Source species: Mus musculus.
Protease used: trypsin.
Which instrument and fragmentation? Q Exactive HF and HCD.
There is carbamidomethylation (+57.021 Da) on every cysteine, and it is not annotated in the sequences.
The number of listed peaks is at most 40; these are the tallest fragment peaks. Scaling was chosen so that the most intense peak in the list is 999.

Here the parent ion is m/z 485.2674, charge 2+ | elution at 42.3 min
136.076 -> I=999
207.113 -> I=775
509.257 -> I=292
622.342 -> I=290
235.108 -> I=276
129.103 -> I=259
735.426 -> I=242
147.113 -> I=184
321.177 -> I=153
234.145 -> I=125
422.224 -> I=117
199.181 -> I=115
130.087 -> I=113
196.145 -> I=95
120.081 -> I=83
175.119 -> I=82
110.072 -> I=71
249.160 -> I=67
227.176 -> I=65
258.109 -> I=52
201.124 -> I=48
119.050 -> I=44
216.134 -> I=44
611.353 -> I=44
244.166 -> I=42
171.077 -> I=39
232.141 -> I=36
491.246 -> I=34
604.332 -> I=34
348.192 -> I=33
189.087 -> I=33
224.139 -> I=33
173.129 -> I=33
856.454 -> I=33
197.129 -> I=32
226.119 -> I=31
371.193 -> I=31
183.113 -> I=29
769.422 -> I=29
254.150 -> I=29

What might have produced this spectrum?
{"AYLLSTSSK": 0.99}

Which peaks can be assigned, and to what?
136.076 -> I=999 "immonium Y"
207.113 -> I=775 "a2"
509.257 -> I=292 "y5"
622.342 -> I=290 "y6"
235.108 -> I=276 "b2"
129.103 -> I=259 "y1-H2O"
735.426 -> I=242 "y7"
147.113 -> I=184 "y1"
321.177 -> I=153 "y3"
234.145 -> I=125 "y2"
422.224 -> I=117 "y4"
199.181 -> I=115 "int LL-CO"
130.087 -> I=113 "y1-NH3"
196.145 -> I=95 "n/a"
120.081 -> I=83 "n/a"
175.119 -> I=82 "n/a"
110.072 -> I=71 "n/a"
249.160 -> I=67 "n/a"
227.176 -> I=65 "int LL"
258.109 -> I=52 "n/a"
201.124 -> I=48 "int LS"
119.050 -> I=44 "n/a"
216.134 -> I=44 "y2-H2O"
611.353 -> I=44 "n/a"
244.166 -> I=42 "n/a"
171.077 -> I=39 "int ST-H2O"
232.141 -> I=36 "n/a"
491.246 -> I=34 "y5-H2O"
604.332 -> I=34 "y6-H2O"
348.192 -> I=33 "b3"
189.087 -> I=33 "int ST"
224.139 -> I=33 "n/a"
173.129 -> I=33 "int LS-CO"
856.454 -> I=33 "n/a"
197.129 -> I=32 "n/a"
226.119 -> I=31 "n/a"
371.193 -> I=31 "n/a"
183.113 -> I=29 "int LS-H2O"
769.422 -> I=29 "n/a"
254.150 -> I=29 "n/a"